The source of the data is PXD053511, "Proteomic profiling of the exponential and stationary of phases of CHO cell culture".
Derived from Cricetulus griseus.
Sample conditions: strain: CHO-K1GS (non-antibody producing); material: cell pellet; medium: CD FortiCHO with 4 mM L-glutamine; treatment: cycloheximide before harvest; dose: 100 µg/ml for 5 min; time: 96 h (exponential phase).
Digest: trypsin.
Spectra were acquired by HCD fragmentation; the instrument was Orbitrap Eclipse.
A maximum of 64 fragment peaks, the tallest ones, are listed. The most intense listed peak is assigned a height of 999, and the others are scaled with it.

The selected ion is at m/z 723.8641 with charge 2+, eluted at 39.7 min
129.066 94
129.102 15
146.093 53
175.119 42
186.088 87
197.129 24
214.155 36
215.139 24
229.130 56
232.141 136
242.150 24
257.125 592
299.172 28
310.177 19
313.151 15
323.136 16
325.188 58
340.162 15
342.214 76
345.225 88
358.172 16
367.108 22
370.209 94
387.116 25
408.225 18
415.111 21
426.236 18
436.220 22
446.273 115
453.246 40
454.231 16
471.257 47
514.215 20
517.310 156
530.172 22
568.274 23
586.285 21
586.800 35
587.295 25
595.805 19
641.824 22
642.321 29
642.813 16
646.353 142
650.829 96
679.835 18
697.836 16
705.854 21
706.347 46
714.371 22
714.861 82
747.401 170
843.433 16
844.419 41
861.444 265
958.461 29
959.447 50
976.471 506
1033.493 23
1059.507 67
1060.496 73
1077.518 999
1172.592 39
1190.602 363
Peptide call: AGQLTDNTEATLGR
Confidence in the match: very strong
Chemical formula: C58H99N19O24
Precursor error: +1.8 ppm
Bond coverage: 12 of 13
Measured neutral mass: 1445.714 Da
Annotated peaks: 129.066 (b2); 175.119 (y1); 186.088 (GQ internal); 197.129 (LT-H2O internal); 214.155 (QL-CO internal); 215.139 (LT internal); 229.130 (a3); 232.141 (y2); 242.150 (QL internal); 257.125 (b3); 299.172 (GQL internal); 342.214 (a4); 345.225 (y3); 370.209 (b4); 446.273 (y4); 453.246 (b5-H2O); 454.231 (b5-NH3); 471.257 (b5); 517.310 (y5); 568.274 (b6-H2O); 586.285 (b6); 586.800 (y11-H2O++); 587.295 (y11-NH3++); 595.805 (y11++); 646.353 (y6); 650.829 (y12-H2O++); 679.835 (y13-NH3++); 714.861 (parent-H2O++); 747.401 (y7); 843.433 (y8-H2O); 844.419 (y8-NH3); 861.444 (y8); 958.461 (y9-H2O); 959.447 (y9-NH3); 976.471 (y9); 1059.507 (y10-H2O); 1060.496 (y10-NH3); 1077.518 (y10); 1172.592 (y11-H2O); 1190.602 (y11)